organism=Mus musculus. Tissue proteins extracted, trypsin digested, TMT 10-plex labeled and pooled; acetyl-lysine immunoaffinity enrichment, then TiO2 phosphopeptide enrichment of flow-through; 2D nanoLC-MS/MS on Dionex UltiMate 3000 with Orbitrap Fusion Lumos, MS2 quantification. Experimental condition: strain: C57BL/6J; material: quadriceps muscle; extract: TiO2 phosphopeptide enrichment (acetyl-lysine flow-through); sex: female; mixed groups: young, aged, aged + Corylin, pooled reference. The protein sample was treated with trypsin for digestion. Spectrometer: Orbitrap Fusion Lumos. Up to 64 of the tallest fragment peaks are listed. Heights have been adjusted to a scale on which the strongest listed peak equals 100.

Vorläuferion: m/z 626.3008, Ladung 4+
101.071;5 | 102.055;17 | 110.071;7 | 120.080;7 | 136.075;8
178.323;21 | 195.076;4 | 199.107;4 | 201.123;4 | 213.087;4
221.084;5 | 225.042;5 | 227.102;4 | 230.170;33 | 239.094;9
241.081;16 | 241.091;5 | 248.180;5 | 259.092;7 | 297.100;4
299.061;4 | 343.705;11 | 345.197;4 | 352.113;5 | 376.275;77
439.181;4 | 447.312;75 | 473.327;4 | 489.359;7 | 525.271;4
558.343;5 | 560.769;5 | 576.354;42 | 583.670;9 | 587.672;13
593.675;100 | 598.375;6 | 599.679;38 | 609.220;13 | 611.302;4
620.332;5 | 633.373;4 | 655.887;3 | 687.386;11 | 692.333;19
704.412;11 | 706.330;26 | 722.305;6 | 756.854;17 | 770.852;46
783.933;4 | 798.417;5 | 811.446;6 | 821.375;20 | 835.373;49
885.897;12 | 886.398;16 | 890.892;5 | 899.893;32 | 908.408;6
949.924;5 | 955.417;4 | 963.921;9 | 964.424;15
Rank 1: [TMT6plex]-DC[Methylthio]DLLREQYEEEQEAK[TMT6plex] (confidence 99%)
Modifications: a TMT 6/10/11-plex tag on the N-terminus, methylthio (MMTS) blocking on C2 and a TMT 6/10/11-plex tag on K16
Monoisotopic mass: 2501.1820 Da
Mass error: -3.1 ppm
Explained intensity: 52%
Bonds covered: 10 of 15
Precursor neutral mass: 2501.174 Da
Specificity: one end was not made by the enzyme
Residues the ladder does not order: C2-D3, L5-E7, Q8-Y9
Annotated peaks:
376.28,y1
447.31,y2
770.85,b10²⁺
576.35,y3
230.17,tag ion
899.89,b12²⁺
706.33,b9²⁺
102.06,Imm-E
241.08,int EE-H2O
964.42,b13²⁺ isotope
609.22,b3
704.41,y4
687.39,y4-NH3
343.71,y4-H2O²⁺
963.92,b13²⁺
136.08,Imm-Y
259.09,int EE
722.31,b4
101.07,Imm-Q
890.89,b12-H2O²⁺
558.34,y3-H2O
560.77,b7²⁺
955.42,b13-NH3²⁺
345.20,b1